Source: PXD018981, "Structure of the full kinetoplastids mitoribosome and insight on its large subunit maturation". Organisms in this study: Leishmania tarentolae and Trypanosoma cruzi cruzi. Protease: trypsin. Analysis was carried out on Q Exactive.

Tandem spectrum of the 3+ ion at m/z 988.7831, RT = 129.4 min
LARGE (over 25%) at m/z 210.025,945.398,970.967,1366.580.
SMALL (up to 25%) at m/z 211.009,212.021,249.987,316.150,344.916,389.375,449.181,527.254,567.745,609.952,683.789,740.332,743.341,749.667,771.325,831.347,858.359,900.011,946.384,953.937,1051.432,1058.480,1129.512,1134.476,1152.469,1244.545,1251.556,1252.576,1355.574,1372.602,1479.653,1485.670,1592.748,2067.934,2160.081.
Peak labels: 527.254 is y4; 771.325 is y6 +ED; 858.359 is y7 +S; 945.398 is y8 +S; 1058.480 is y9 +L; 1129.512 is y10 +A; 1244.545 is y11 +D; 1372.602 is y12 +Q; 1485.670 is y13 +L; 743.341 is y13(2+); 831.347 is b9; 1051.432 is b11 +GY; 1152.469 is b12 +T; 1251.556 is b13 +V; 1366.580 is b14 +D; 683.789 is b14(2+); 1479.653 is b15 +I; 740.332 is b15(2+); 1592.748 is b16 +L; 953.937 is b19(2+) +QDA; 1355.574 is y12-NH3; 1134.476 is b12-H2O; 567.745 is b12-H2O(2+); 316.150 is int(TVD)
Matches:
1. KASDGADADGYTVDILQDALSSEDNEKH [very high]
Formula: C122H190N34O52; Calculated mass: 2963.3268 Da; Mass error: +0.2 ppm; Intensity explained: 57%; Backbone bonds with an ion: 14 of 27; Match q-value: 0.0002; Protein: Uncharacterized protein (ECC02_003637, A0A7J6YBB4); Measured neutral mass: 2963.327 Da